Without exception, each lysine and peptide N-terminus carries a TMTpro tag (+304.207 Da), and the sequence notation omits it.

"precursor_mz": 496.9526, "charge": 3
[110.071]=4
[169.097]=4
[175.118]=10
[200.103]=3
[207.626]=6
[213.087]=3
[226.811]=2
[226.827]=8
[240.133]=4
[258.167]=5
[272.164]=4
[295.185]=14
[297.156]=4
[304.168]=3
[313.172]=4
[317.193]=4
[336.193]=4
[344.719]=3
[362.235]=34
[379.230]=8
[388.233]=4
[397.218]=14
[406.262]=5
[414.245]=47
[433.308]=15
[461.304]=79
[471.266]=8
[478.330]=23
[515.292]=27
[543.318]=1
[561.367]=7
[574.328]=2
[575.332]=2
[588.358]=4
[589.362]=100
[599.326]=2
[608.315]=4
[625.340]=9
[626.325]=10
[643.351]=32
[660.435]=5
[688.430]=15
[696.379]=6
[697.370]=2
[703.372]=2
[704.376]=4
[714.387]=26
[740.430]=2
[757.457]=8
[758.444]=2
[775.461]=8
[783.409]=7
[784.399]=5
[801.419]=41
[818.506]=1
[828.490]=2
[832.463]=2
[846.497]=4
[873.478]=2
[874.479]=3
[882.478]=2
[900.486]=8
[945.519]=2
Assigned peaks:
m/z 169.097: internal PA
m/z 175.118: y1
m/z 200.103: internal AQ
m/z 207.626: y4++
m/z 240.133: internal PAA
m/z 313.172: y6-H2O++
m/z 317.193: y3
m/z 362.235: b1
m/z 397.218: y4-NH3
m/z 414.245: y4
m/z 433.308: a2
m/z 461.304: b2
m/z 515.292: y5
m/z 561.367: a3
m/z 589.362: b3
m/z 625.340: y6-H2O
m/z 626.325: y6-NH3
m/z 643.351: y6
m/z 660.435: a4
m/z 688.430: b4
m/z 696.379: y7-H2O
m/z 714.387: y7
m/z 757.457: b5-H2O
m/z 775.461: b5
m/z 783.409: y8-H2O
m/z 784.399: y8-NH3
m/z 801.419: y8
m/z 818.506: a6
m/z 828.490: b6-H2O
m/z 846.497: b6
m/z 882.478: y9-H2O
m/z 900.486: y9
Interpretation: GVQVSAQTPAAR 0.99
PTMs: only the fixed ones
Formula: C57[13C]7H110N18[15N]2O20
Bond coverage: 10 of 11
Protein's organism: Bdellovibrio bacteriovorus
Observed mass: 1487.836 Da

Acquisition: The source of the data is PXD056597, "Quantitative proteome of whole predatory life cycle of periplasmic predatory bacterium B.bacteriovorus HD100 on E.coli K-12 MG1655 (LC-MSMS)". The sample comes from Bdellovibrio bacteriovorus HD100. Conditions of this sample: strain: HD100 and K-12 MG1655; material: cell pellet; genotype: wild type; medium: Ca/HEPES buffer. Digest: trypsin. Instrument used: Orbitrap Fusion Lumos.